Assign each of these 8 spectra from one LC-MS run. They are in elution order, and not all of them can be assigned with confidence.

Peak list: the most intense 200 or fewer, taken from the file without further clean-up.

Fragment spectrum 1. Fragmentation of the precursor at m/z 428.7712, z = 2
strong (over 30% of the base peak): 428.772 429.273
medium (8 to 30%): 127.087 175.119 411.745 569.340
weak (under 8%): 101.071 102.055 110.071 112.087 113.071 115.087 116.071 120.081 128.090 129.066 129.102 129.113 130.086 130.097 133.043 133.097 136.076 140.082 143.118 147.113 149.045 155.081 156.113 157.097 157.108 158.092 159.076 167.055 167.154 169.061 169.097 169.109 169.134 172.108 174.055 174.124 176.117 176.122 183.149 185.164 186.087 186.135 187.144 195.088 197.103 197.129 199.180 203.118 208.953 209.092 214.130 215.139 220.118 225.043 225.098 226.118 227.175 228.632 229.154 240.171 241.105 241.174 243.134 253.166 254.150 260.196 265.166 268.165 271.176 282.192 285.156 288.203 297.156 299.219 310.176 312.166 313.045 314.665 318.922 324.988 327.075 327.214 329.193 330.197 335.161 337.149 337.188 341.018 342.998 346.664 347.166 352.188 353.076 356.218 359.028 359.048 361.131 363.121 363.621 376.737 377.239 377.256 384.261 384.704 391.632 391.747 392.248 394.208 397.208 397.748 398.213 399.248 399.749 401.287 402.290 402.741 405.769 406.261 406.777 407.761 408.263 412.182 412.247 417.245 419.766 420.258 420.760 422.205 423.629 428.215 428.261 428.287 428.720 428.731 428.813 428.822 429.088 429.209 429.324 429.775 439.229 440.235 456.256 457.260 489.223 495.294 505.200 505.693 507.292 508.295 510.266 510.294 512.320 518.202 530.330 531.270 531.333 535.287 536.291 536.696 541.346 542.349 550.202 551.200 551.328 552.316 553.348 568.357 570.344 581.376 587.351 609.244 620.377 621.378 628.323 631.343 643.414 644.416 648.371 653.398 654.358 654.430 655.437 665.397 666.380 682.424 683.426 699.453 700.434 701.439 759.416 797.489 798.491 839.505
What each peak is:
mz,ion
175.119,y1 +R
288.203,y2 +L
401.287,y3 +L
530.330,y4 +E
700.434,y6 +AV
327.214,b3 +RAV
456.256,b4 +E
228.632,b4(2+)
569.340,b5 +L
682.424,b6 +L
157.108,y1-H2O
158.092,y1-NH3
271.176,y2-NH3
384.261,y3-NH3
512.320,y4-H2O
439.229,b4-NH3
220.118,b4-NH3(2+)
551.328,b5-H2O
552.316,b5-NH3
665.397,b6-NH3
129.113,a1
299.219,a3
428.261,a4
541.346,a5
654.430,a6
419.766,p-H2O(2+)
420.258,p-NH3(2+)
428.772,p(2+)
199.180,int. LL-CO
215.139,int. EL-CO
227.175,int. LL
243.134,int. EL
356.218,int. ELL
102.055,imm. E
112.087,imm. R-NH3
176.122,y1 M+1
402.290,y3 M+1
420.760,p-NH3(2+) M+1
440.235,b4-NH3 M+1
457.260,b4 M+1
531.333,y4 M+1
542.349,a5 M+1
570.344,b5 M+1
655.437,a6 M+1
683.426,b6 M+1
701.439,y6 M+1
Suggested sequence: RAVELLR
Posterior probability: 80%
Also possible: RVAEILR (15%)
The fragments do not clearly separate these candidates.

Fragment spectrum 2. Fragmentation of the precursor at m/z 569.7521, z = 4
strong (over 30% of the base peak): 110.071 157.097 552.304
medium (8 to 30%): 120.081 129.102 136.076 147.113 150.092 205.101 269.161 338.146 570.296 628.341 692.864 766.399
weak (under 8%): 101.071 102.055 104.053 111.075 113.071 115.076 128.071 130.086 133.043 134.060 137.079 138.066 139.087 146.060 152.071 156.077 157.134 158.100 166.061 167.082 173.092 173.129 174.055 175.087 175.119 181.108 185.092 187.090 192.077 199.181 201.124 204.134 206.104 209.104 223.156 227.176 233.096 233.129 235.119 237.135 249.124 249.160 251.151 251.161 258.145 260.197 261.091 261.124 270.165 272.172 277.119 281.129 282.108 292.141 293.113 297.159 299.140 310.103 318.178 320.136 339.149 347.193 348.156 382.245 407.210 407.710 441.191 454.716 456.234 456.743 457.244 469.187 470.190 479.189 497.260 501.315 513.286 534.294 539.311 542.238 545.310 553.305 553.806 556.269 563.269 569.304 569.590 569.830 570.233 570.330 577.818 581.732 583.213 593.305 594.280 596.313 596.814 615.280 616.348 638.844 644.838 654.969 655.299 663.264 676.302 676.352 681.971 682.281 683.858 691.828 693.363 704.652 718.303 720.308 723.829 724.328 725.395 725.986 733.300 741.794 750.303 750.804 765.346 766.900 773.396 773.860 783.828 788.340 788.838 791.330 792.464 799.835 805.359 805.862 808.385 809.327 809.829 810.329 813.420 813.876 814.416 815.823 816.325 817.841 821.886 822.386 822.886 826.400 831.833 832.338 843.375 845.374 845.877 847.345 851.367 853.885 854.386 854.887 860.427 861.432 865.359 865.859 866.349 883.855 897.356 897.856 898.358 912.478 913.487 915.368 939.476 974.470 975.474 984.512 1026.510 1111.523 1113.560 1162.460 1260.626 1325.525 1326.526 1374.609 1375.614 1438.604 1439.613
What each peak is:
mz,ion
269.161,y2 +HL
382.245,y3 +L
545.310,y4 +Y
773.396,y6 +NN
860.427,y7 +S
974.470,y8 +N
1111.523,y9 +H
556.269,y9(2+)
723.829,y12(2+) +STM(ox)
805.359,y13(2+) +Y
853.885,y14(2+) +P
615.280,y15(3+) +H
681.971,y17(3+) +EA
233.096,b2 +TM
809.327,b14(2+)
866.349,b15(2+) +N
251.151,y2-H2O
691.828,y12-CH4SO(2+)
821.886,y14-CH4SO(2+)
845.374,y14-NH3(2+)
1439.613,b13-CH4SO
205.101,a2
320.136,int. EAH-H2O
338.146,int. EAH
348.156,int. PYS
469.187,int. MEAH
479.189,int. SNNY
733.300,int. PYSTM(ox)H
102.055,imm. E
104.053,imm. M
110.071,imm. H
136.076,imm. Y
111.075,imm. H M+1
137.079,imm. Y M+1
206.104,a2 M+1
270.165,y2 M+1
339.149,int. EAH M+1
470.190,int. MEAH M+1
724.328,y12(2+) M+1
805.862,y13(2+) M+1
809.829,b14(2+) M+1
810.329,b14(2+) M+2
822.386,y14-CH4SO(2+) M+1
822.886,y14-CH4SO(2+) M+2
845.877,y14-NH3(2+) M+1
854.386,y14(2+) M+1
854.887,y14(2+) M+2
861.432,y7 M+1
975.474,y8 M+1
Suggested sequence: TMEAHPYSTM(ox)HNSNNYLHL
Posterior probability: 95%
Modified residues: oxidation on M10
Formula: C97H142N28O32S2
Taxon: Mus musculus

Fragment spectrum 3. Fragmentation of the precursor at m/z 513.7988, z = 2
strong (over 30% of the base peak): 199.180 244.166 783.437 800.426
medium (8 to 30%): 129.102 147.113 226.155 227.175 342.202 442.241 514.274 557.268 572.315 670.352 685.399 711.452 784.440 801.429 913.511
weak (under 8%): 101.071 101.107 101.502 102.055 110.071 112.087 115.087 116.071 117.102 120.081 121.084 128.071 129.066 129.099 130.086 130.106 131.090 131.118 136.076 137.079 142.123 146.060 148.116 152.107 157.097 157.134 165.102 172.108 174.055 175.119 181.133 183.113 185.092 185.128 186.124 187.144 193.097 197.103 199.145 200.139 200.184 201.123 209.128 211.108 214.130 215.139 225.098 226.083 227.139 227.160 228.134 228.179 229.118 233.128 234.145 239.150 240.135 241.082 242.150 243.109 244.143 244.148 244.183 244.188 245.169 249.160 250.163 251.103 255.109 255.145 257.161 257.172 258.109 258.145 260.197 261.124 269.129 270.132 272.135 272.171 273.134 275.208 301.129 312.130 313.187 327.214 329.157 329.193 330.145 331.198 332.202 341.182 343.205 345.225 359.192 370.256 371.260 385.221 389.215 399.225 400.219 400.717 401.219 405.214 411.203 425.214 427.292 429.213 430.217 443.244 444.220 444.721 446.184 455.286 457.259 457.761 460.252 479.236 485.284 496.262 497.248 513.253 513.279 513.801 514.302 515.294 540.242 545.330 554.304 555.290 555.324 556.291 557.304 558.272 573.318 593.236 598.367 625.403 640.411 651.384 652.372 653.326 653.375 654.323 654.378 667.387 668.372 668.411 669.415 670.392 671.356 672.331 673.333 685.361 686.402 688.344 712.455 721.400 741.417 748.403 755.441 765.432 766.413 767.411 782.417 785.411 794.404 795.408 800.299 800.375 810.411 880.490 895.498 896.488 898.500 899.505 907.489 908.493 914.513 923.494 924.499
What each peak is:
mz,ion
147.113,y1 +K
244.166,y2 +P
359.192,y3 +D
572.315,y5 +GR
685.399,y6 +I
800.426,y7 +D
400.717,y7(2+)
913.511,y8 +L
457.259,y8(2+)
227.175,b2 +LL
342.202,b3 +D
455.286,b4 +I
668.411,b6 +GR
783.437,b7 +D
880.490,b8 +P
129.102,y1-H2O
130.086,y1-NH3
226.155,y2-H2O
227.139,y2-NH3
341.182,y3-H2O
554.304,y5-H2O
555.290,y5-NH3
667.387,y6-H2O
668.372,y6-NH3
782.417,y7-H2O
895.498,y8-H2O
896.488,y8-NH3
651.384,b6-NH3
765.432,b7-H2O
766.413,b7-NH3
199.180,a2
427.292,a4
640.411,a6
755.441,a7
513.801,p(2+)
201.123,int. LD-CO
214.130,int. GR
229.118,int. LD
272.135,int. RD
327.214,int. IGR
329.157,int. GRD
399.225,int. LDIG
442.241,int. DIGR
101.107,imm. K
112.087,imm. R-NH3
130.106,y1-H2O M+1
131.090,y1-NH3 M+1
148.116,y1 M+1
200.184,a2 M+1
227.160,y2-H2O M+1
228.179,b2 M+1
245.169,y2 M+1
343.205,b3 M+1
401.219,y7(2+) M+1
443.244,int. DIGR M+1
457.761,y8(2+) M+1
514.302,p(2+) M+1
556.291,y5-NH3 M+1
573.318,y5 M+1
669.415,b6 M+1
686.402,y6 M+1
767.411,b7-NH3 M+1
784.440,b7 M+1
801.429,y7 M+1
914.513,y8 M+1
Suggested sequence: LLDIGRDPK
Posterior probability: 99%
Modified residues: none
Formula: C45H79N13O14

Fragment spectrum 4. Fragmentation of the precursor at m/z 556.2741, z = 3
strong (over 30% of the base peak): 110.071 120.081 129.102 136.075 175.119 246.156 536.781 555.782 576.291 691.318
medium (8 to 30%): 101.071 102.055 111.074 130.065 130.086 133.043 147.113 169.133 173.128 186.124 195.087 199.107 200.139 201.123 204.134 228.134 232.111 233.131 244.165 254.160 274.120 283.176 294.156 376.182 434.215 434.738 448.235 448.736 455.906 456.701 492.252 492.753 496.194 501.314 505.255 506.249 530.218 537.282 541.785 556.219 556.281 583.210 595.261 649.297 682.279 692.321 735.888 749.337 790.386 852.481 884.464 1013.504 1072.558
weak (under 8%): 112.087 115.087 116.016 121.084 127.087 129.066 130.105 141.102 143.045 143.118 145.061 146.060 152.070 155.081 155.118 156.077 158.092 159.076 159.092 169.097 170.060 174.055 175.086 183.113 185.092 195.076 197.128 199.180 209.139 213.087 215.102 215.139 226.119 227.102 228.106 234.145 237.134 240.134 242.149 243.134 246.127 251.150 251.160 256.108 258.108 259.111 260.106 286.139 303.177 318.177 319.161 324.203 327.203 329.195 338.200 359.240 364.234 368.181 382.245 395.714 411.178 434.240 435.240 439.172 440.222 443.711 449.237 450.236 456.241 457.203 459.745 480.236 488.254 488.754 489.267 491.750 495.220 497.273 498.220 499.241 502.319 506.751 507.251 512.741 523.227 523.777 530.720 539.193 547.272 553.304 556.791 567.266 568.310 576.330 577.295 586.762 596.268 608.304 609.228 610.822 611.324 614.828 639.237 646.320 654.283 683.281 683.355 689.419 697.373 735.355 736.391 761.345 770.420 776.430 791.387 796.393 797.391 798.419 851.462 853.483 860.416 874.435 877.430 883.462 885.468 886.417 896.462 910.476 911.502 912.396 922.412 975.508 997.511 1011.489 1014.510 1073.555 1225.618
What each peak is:
mz,ion
175.119,y1 +R
303.177,y3 +AG
434.215,y4 +M
505.255,y5 +A
576.291,y6 +A
691.318,y7 +D
790.386,y8 +V
459.745,y9(2+) +K
975.508,y10 +G
488.254,y10(2+)
1072.558,y11 +P
536.781,y11(2+)
614.828,y13(2+) +GV
683.355,y14(2+) +H
455.906,y14(3+)
439.172,b3 +N(deam)WH
496.194,b4 +G
595.261,b5 +V
749.337,b7 +PG
877.430,b8 +K
488.754,b9(2+) +V
158.092,y1-NH3
480.236,b9-NH3(2+)
608.304,b12-H2O(2+)
274.120,a2
411.178,a3
567.266,a5
258.108,int. DAA
260.106,int. MAG
283.176,int. PGK
286.139,int. VDA
294.156,int. HGV
382.245,int. VPGK
497.273,int. PGKVD
568.310,int. PGKVDA
110.071,imm. H
112.087,imm. R-NH3
159.092,imm. W
111.074,imm. H M+1
456.241,y14(3+) M+1
537.282,y11(2+) M+1
577.295,y6 M+1
596.268,b5 M+1
692.321,y7 M+1
791.387,y8 M+1
1073.555,y11 M+1
Suggested sequence: N(deam)WHGVPGKVDAAMAGR
Posterior probability: 98%
Modified residues: deamidation on N1
Formula: C72H111N23O21S
Taxon: Mus musculus

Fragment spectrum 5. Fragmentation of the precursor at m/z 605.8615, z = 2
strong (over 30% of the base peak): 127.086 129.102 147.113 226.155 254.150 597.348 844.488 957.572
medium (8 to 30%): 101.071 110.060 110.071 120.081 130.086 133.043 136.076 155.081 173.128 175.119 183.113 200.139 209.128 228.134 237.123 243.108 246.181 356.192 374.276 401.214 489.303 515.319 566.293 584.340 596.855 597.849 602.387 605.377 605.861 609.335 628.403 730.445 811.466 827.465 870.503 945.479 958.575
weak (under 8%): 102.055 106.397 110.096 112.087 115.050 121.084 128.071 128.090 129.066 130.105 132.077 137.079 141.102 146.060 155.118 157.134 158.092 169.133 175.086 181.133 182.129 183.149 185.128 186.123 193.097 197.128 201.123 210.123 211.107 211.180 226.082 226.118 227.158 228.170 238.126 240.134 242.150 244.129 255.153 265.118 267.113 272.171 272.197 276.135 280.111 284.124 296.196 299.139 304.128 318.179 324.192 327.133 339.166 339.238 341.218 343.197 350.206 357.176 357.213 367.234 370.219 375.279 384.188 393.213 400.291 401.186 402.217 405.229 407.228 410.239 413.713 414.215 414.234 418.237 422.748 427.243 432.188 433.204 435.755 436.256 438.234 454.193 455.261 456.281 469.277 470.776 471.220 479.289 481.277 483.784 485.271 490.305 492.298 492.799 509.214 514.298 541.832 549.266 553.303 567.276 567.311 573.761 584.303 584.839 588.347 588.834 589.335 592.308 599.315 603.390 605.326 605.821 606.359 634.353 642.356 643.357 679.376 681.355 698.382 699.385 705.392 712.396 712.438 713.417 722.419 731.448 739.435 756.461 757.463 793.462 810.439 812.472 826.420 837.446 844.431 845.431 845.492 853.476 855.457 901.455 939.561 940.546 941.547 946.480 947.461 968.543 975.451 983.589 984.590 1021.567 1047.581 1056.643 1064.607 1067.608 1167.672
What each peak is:
mz,ion
147.113,y1 +K
246.181,y2 +V
374.276,y3 +K
489.303,y4 +D
602.387,y5 +I
730.445,y6 +Q
844.488,y7 +N
422.748,y7(2+)
957.572,y8 +L
479.289,y8(2+)
1056.643,y9 +V
155.081,b1 +(+26)-Q
254.150,b2 +V
367.234,b3 +L
481.277,b4 +N
609.335,b5 +Q
722.419,b6 +I
837.446,b7 +D
1064.607,b9 +KV
129.102,y1-H2O
130.086,y1-NH3
228.170,y2-H2O
712.438,y6-H2O
713.417,y6-NH3
357.213,y6-NH3(2+)
827.465,y7-NH3
414.234,y7-NH3(2+)
939.561,y8-H2O
940.546,y8-NH3
470.776,y8-NH3(2+)
237.123,b2-NH3
350.206,b3-NH3
592.308,b5-NH3
705.392,b6-NH3
1047.581,b9-NH3
127.086,a1
226.155,a2
339.238,a3
596.855,p-H2O(2+)
597.348,p-NH3(2+)
605.861,p(2+)
200.139,int. LN-CO
228.134,int. LN
242.150,int. QI
243.108,int. NQ
244.129,int. DK
343.197,int. DKV
356.192,int. LNQ
357.176,int. QID
455.261,int. VLNQ
456.281,int. IDKV
469.277,int. LNQI
471.220,int. NQID
485.271,int. QIDK
101.071,imm. Q
128.090,a1 M+1
130.105,y1-H2O M+1
227.158,a2 M+1
238.126,b2-NH3 M+1
255.153,b2 M+1
375.279,y3 M+1
490.305,y4 M+1
597.849,p-NH3(2+) M+1
603.390,y5 M+1
606.359,p(2+) M+1
731.448,y6 M+1
845.492,y7 M+1
941.547,y8-NH3 M+1
958.575,y8 M+1
Suggested sequence: (+26)-QVLNQIDKVK
Posterior probability: 90%
Modified residues: an acetaldehyde adduct on the N-terminus
Taxon: Mus musculus

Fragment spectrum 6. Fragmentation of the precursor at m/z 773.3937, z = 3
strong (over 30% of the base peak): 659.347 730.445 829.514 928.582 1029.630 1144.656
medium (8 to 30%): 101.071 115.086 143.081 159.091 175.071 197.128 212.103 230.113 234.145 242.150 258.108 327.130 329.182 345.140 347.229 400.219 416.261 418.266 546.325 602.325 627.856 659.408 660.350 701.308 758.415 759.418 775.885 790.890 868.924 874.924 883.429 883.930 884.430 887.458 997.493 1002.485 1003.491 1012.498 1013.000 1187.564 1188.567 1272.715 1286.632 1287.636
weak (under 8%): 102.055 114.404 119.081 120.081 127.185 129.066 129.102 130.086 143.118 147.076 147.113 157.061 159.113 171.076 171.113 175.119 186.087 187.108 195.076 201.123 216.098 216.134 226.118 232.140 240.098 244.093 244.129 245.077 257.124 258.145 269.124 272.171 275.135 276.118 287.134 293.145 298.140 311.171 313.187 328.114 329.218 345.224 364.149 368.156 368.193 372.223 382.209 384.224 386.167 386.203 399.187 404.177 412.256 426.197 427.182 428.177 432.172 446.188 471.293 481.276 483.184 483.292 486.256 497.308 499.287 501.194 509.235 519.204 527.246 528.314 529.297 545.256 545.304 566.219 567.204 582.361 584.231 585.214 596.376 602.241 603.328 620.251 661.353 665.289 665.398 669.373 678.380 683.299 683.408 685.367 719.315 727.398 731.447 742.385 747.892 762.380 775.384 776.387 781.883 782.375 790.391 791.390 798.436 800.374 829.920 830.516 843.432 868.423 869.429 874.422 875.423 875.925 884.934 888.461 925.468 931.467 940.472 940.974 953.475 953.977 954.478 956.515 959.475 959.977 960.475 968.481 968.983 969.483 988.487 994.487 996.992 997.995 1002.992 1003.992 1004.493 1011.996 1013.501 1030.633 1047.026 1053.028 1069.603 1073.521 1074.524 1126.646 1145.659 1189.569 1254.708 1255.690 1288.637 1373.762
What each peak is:
mz,ion
175.119,y1 +R
232.140,y2 +G
345.224,y3 +L
416.261,y4 +A
545.304,y5 +E
602.325,y6 +G
659.347,y7 +G
758.415,y8 +V
887.458,y9 +E
1002.485,y10 +D
258.145,b3 +SAV
102.055,imm. E
159.091,imm. W
603.328,y6 M+1
660.350,y7 M+1
661.353,y7 M+2
759.418,y8 M+1
888.461,y9 M+1
1003.491,y10 M+1
1004.493,y10 M+2
Suggested sequence: SAVSC(cam)LWAKVNPDEVGGEALGR via the M+3 peak
Posterior probability: 90%
Modified residues: carbamidomethylation on C5
Formula: C99H159N29O33S

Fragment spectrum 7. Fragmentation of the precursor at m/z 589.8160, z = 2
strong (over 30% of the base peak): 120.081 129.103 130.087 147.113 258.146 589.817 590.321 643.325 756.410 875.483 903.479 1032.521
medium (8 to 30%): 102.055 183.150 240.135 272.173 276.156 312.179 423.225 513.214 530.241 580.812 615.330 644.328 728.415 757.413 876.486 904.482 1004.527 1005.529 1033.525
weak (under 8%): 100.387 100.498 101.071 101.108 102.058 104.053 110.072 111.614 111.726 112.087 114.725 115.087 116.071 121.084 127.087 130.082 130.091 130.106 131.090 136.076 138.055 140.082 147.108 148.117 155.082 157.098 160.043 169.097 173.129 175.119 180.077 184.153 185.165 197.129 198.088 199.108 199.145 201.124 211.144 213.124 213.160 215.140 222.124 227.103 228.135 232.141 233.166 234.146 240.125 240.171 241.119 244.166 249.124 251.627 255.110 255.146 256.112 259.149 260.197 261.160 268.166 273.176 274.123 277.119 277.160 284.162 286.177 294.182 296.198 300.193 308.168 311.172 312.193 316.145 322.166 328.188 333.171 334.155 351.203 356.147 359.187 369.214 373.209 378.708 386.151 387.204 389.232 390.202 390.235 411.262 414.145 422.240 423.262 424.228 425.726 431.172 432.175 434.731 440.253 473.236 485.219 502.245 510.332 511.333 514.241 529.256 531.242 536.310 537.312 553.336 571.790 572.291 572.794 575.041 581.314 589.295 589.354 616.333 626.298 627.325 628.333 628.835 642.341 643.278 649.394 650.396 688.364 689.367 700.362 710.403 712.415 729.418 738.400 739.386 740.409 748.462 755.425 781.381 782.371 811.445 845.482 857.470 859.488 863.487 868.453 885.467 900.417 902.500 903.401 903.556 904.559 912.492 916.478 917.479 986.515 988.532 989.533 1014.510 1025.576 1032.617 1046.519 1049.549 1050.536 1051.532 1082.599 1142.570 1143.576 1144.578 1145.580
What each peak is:
mz,ion
147.113,y1 +K
276.156,y2 +E
423.225,y3 +F
536.310,y4 +L
649.394,y5 +I
748.462,y6 +V
863.487,y7 +D
160.043,b1 +(fo)-M
316.145,b2 +R
431.172,b3 +D
530.241,b4 +V
643.325,b5 +I
322.166,b5(2+)
756.410,b6 +L
378.708,b6(2+)
903.479,b7 +F
1032.521,b8 +E
129.103,y1-H2O
130.087,y1-NH3
258.146,y2-H2O
845.482,y7-H2O
414.145,b3-NH3
513.214,b4-NH3
626.298,b5-NH3
738.400,b6-H2O
739.386,b6-NH3
885.467,b7-H2O
1014.510,b8-H2O
502.245,a4
615.330,a5
728.415,a6
875.483,a7
1004.527,a8
580.812,p-H2O(2+)
589.817,p(2+)
185.165,int. VI-CO
213.160,int. VI
233.166,int. LF-CO
249.124,int. FE-CO
261.160,int. LF
277.119,int. FE
328.188,int. DVI
390.202,int. LFE
101.108,imm. K
102.055,imm. E
104.053,imm. M
112.087,imm. R-NH3
120.081,imm. F
121.084,imm. F M+1
131.090,y1-NH3 M+1
148.117,y1 M+1
259.149,y2-H2O M+1
277.160,y2 M+1
424.228,y3 M+1
432.175,b3 M+1
531.242,b4 M+1
537.312,y4 M+1
581.314,p-H2O(2+) M+1
590.321,p(2+) M+1
616.333,a5 M+1
644.328,b5 M+1
650.396,y5 M+1
729.418,a6 M+1
757.413,b6 M+1
876.486,a7 M+1
904.482,b7 M+1
1005.529,a8 M+1
1033.525,b8 M+1
Suggested sequence: (fo)-MRDVILFEK
Posterior probability: 75%

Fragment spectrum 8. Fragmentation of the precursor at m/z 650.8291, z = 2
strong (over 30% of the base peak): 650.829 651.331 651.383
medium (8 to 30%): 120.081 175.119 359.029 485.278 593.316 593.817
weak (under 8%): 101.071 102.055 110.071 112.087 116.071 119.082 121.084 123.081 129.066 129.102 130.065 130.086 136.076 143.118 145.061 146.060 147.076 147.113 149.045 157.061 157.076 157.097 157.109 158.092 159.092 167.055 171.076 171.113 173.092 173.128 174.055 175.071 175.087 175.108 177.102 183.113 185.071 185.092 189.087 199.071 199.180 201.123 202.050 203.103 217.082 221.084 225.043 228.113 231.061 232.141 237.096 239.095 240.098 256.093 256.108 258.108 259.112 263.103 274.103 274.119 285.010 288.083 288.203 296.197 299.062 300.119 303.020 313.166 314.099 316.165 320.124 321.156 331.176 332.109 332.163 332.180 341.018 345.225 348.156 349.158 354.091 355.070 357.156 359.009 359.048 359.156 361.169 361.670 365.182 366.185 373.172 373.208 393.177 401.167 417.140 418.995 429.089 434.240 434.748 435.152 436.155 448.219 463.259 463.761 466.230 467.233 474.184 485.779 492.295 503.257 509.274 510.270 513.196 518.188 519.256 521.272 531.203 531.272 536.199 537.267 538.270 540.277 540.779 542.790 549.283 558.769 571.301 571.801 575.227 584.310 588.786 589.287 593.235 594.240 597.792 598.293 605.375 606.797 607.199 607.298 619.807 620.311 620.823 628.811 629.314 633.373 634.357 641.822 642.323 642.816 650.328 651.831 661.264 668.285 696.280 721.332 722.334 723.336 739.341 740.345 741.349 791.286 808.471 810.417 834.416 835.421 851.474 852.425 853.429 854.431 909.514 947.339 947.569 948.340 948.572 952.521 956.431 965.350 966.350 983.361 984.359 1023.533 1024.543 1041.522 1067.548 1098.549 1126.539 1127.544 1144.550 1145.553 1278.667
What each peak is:
mz,ion
175.119,y1 +R
232.141,y2 +G
345.225,y3 +I
492.295,y4 +F
605.375,y5 +L
947.569,y9
542.790,y10(2+) +D(na)
593.316,y11(2+) +T
217.082,b2 +DT
354.091,b3 +D(na)
696.280,b7
956.431,b9 +LF
1126.539,b11 +IG
157.109,y1-H2O
158.092,y1-NH3
1067.548,y10-NH3
584.310,y11-H2O(2+)
199.071,b2-H2O
189.087,a2
668.285,a7
1098.549,a11
641.822,p-H2O(2+)
650.829,p(2+)
112.087,imm. R-NH3
120.081,imm. F
121.084,imm. F M+1
593.817,y11(2+) M+1
642.323,p-H2O(2+) M+1
651.331,p(2+) M+1
651.831,p(2+) M+2
948.572,y9 M+1
1127.544,b11 M+1
Suggested sequence: DTDTGALLFIGR with a sodium ion in place of a proton (+21.982 Da); the site is not settled
Posterior probability: 90%
Taxon: Mus musculus

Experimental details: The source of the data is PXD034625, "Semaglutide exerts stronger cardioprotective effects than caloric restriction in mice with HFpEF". Sample: Mus musculus. The enzyme used for digestion was trypsin. Fragmentation mode: HCD.